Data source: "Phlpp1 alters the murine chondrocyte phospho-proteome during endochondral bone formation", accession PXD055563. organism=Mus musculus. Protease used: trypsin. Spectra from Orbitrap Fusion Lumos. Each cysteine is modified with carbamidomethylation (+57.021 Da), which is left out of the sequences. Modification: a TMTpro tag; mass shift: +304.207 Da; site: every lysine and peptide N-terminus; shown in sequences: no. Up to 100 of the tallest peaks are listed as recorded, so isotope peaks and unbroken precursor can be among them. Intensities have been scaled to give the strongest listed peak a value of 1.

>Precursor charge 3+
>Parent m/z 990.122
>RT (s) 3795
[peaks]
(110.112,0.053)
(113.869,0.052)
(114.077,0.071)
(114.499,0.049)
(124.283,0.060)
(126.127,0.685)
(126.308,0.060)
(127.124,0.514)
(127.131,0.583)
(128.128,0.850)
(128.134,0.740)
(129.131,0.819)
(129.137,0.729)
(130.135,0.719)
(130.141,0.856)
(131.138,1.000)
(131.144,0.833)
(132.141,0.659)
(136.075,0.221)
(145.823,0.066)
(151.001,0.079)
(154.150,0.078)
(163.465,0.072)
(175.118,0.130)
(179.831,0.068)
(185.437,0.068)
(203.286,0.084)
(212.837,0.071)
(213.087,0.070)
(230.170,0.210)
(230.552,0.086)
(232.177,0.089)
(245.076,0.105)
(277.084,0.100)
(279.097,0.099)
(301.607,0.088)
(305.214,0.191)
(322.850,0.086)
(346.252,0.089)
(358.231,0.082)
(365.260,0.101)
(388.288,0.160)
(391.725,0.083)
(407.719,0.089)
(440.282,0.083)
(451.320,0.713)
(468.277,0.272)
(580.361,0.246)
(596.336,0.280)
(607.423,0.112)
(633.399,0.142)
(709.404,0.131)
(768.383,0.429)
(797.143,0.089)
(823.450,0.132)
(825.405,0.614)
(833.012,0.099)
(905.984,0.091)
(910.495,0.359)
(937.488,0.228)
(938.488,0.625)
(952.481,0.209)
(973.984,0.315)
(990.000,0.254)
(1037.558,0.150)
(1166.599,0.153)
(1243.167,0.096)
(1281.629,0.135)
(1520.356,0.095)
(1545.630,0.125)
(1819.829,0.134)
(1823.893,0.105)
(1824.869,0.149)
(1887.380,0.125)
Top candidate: YQGDGIVEDDEETM[+15.9949]ENNEEK
Confidence in the match: 99%
Mods: oxidation on M14
Monoisotopic mass: 2967.3425 Da
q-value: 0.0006
Fragment assignments: tag reporter (126.127), tag reporter (127.124), tag reporter (127.131), tag reporter (128.128), tag reporter (128.134), tag reporter (129.131), tag reporter (129.137), tag reporter (130.135), tag reporter (130.141), tag reporter (131.138), tag reporter (131.144), tag reporter (132.141), imm(Y) (136.075), int(ED) (245.076), int(M[+15.9949]E) (277.084), whole tag (305.214), a1+ (440.282), y1+ (451.320), b1+ (468.277), y2+ (580.361), b2+ (596.336), y3+ (709.404), b4+ (768.383), y4+ (823.450), b5+ (825.405), a6+ (910.495), y5+ (937.488), b6+ (938.488), b7+ (1037.558), b8+ (1166.599), b9+ (1281.629)